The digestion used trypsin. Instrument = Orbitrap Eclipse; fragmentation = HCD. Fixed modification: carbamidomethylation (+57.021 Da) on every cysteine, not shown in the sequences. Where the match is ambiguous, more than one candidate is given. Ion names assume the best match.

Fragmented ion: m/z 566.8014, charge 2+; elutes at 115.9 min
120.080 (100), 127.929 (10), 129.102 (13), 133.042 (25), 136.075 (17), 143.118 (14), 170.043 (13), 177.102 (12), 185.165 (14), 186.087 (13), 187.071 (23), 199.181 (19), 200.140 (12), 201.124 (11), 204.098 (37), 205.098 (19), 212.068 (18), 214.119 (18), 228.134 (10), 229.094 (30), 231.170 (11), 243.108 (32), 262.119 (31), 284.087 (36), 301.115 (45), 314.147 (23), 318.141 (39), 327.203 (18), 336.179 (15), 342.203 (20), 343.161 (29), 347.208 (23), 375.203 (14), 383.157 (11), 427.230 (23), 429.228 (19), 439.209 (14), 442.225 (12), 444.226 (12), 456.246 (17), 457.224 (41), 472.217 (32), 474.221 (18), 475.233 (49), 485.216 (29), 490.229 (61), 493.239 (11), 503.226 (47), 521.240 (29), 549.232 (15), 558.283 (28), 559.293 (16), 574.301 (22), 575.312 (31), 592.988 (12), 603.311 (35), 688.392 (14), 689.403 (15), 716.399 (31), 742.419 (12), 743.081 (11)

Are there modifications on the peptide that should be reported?
No, nothing to report.

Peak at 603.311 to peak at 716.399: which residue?
Observed difference: 113.088. Matching residue: leucine or isoleucine (L/I). Residue mass: 113.084.

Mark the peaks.
| m/z | ion |
|---|---|
| 120.080 | imm(F) |
| 177.102 | a2 |
| 186.087 | y2-H2O |
| 187.071 | y2-NH3 |
| 204.098 | y2 |
| 205.098 | b2 |
| 228.134 | internal GGI |
| 262.119 | b3 |
| 301.115 | y3-NH3 |
| 318.141 | y3 |
| 327.203 | internal LVN |
| 342.203 | internal IDI |
| 343.161 | internal GGID |
| 347.208 | a4 |
| 375.203 | b4 |
| 472.217 | b5-H2O |
| 490.229 | b5 |
| 603.311 | b6 |
| 716.399 | b7 |

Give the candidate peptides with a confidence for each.
FGGIDILVNNA
P(correct): 0.99

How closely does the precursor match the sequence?
Calculated m/z 566.8035 implies an error of -3.7 ppm.

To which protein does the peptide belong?
Hydroxysteroid dehydrogenase-like protein 2 (I79_012714, G3HPK0), residues 92 to 102; the same sequence is also encoded elsewhere (other genes: 3).

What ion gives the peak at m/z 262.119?
The peak at m/z 262.119 belongs to b3, i.e. the first 3 residues (FGG), charge 1+.

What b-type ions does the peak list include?
b2, b3, b4, b5, b6 and b7.